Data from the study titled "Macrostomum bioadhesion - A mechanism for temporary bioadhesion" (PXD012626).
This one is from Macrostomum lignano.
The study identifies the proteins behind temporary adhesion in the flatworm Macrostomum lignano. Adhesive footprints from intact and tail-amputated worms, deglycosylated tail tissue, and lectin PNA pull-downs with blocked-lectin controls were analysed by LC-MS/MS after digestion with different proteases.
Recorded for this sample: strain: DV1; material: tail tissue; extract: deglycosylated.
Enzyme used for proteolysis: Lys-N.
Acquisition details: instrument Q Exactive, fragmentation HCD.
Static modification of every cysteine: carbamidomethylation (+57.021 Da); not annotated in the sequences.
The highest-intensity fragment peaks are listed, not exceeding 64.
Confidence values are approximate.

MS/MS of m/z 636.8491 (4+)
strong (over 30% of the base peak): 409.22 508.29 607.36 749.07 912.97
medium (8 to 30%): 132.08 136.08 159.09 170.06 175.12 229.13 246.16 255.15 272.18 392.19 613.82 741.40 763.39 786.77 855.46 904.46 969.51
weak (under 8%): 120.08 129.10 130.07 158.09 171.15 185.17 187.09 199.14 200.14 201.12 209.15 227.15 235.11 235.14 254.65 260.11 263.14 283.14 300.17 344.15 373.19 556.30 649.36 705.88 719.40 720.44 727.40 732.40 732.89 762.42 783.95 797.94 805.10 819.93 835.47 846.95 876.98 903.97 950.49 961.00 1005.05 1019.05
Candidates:
  WLAIDRQGRGQVTIDDLVVYAR [secure]
PTMs: none | Chemical formula: C113H182N34O33 | Bond coverage: 12 of 21 | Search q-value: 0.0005 | Protein: EF-hand domain-containing protein (A0A1I8GCD0) | Protein's organism: Macrostomum lignano | Measured neutral mass: 2543.367 Da
Fragment ions: 912.97 b16²⁺, 508.29 y4, 409.22 y3, 607.36 y5, 749.07 y20³⁺, 159.09 Imm-W, 175.12 y1, 272.18 a2, 969.51 b17²⁺, 786.77 y21³⁺, 904.46 b16-NH3²⁺, 855.46 b15²⁺, 246.16 y2, 136.08 Imm-Y, 229.13 y2-NH3, 741.40 b13²⁺, 392.19 y3-NH3, 171.15 int. VV-CO, 720.44 y6, 732.89 b13-NH3²⁺, 300.17 b2, 950.49 y8, 835.47 y7, 235.14 int. VY-CO, 732.40 b13-H2O²⁺, 1019.05 b18²⁺, 649.36 y17³⁺, 263.14 int. VY, 199.14 int. VV, 903.97 b16-H2O²⁺, 158.09 y1-NH3, 961.00 b17-NH3²⁺, 201.12 int. VT, 254.65 y4²⁺, 344.15 int. IDD, 235.11 int. YA, 797.94 b14²⁺, 846.95 b15-NH3²⁺